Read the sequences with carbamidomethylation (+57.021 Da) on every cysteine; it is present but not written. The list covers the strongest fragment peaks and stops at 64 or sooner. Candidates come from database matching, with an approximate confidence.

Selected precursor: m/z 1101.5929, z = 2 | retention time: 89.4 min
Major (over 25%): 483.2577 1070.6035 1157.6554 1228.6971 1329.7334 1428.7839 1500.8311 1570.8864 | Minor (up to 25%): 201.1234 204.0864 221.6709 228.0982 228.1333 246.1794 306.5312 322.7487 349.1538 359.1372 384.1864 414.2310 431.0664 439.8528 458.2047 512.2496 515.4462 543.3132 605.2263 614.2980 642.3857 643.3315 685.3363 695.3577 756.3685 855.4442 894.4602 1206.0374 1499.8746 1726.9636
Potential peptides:
1. MSGTVGVAAVTAGPGLTNTVTAVK 90%
Elemental formula: C94H164N26O32S
Bonds covered: 7 of 23
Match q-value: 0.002
From protein: 2-hydroxyacyl-CoA lyase 2 (MEDL_56214, A0A8S3UCU0)
Location: 128-151
Order taken from the database: M1-V5, G6-V7, G13-A22, V23-K24
Annotation:
201.1234 → internal-TV
228.1333 → internal-GVA
246.1794 → y2
359.1372 → b4-H2O
458.2047 → b5-H2O
483.2577 → internal-PGLTN
614.2980 → b7-H2O
685.3363 → b8-H2O
756.3685 → b9-H2O
855.4442 → b10-H2O
1157.6554 → y12
1228.6971 → y13
1329.7334 → y14
1428.7839 → y15
1570.8864 → y17
1726.9636 → y19

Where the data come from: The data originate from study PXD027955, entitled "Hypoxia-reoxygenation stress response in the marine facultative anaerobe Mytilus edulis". Biological source: Mytilus edulis. The study tests how isolated mitochondria of the blue mussel respond to acute hypoxia-reoxygenation stress (10 min anoxia then 15 min reoxygenation) compared with normoxic controls. Enriched mitochondrial phosphoproteins were analysed by label-free LC-MS/MS in five biological replicates per condition. Protease for the digest: trypsin. These spectra were measured on Q Exactive.